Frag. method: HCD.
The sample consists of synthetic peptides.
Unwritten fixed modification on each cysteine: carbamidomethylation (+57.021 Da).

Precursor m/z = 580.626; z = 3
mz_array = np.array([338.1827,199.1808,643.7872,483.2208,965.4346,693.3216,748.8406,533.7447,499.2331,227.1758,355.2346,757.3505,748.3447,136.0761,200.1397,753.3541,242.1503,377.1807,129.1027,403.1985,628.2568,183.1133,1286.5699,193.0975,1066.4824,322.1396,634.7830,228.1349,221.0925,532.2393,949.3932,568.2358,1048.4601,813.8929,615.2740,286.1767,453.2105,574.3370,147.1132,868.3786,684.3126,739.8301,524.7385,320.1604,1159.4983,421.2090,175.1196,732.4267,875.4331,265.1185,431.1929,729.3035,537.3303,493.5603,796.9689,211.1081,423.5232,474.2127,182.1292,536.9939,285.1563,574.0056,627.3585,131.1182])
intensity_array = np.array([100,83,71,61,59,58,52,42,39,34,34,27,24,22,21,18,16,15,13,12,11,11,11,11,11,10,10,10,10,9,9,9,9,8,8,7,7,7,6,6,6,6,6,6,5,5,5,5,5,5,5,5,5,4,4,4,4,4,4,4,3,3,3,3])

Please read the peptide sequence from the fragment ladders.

For the precursor at m/z 580.626 in charge state 3+, the neutral mass is 1738.856 Da.

y series, read from the C-terminus, beginning at water plus a proton (19.018):
y1 175.1196: +156.1018 = R
y2 338.1827: +163.0631 = Y
y3 453.2105: +115.0278 = D
y4 568.2358: +115.0253 = D
y6 753.3541: +185.1183 = a gap (could be G + K, in either order)
y7 868.3786: +115.0245 = D
y8 965.4346: +97.0560 = P
y9 1066.4824: +101.0478 = T
y11 1286.5699: +220.0875 = a gap (could be G + Y, in either order)
Going from the last y ion to the whole peptide (MH+): 453.29 = an unassigned stretch

b series | from N-terminus | start H+ (1.007):
b2 227.1758: +226.1685 = possibly L/I + L/I
b3 355.2346: +128.0588 = Q

From b 355.2346, y 1286.5699 and the neutral mass: 99.07 = V

So far the sequence reads (226.1685 Da)QV(220.0875 Da)TPD(185.1183 Da)DDYR, with masses in place of the unread parts.

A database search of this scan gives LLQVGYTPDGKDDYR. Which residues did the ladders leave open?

The gap of 226.1685 is LL, calculated 226.168.
The gap of 220.0875 is GY, calculated 220.085.
The gap of 185.1183 is GK, calculated 185.116.
The whole peptide comes to 1738.853 Da, against 1738.856 measured.

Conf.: firm
Identified fragments: y(2) (338.1827) | a(2) (199.1808) | y(11)++ (643.7872) | y(8)++ (483.2208) | y(8) (965.4346) | y(12)++ (693.3216) | y(13)-NH3++ (748.8406) | y(9)++ (533.7447) | b(2) (227.1758) | b(3) (355.2346) | y(13)++ (757.3505) | y(13)-H2O++ (748.3447) | imm(Y) (136.0761) | internal QV-CO (200.1397) | y(6) (753.3541) | internal LQ (242.1503) | y(6)++ (377.1807) | internal PDGKDD (628.2568) | y(11) (1286.5699) | internal GY-CO (193.0975) | y(9) (1066.4824) | internal GYT (322.1396) | y(11)-H2O++ (634.7830) | internal QV (228.1349) | internal GY (221.0925) | y(4) (568.2358) | y(14)++ (813.8929) | y(10)++ (615.2740) | y(3) (453.2105) | y(7) (868.3786) | y(12)-H2O++ (684.3126) | y(9)-H2O++ (524.7385) | internal VGY (320.1604) | internal VGYT (421.2090) | y(1) (175.1196) | internal YT (265.1185) | y(8)-H2O++ (474.2127) | internal QVG (285.1563)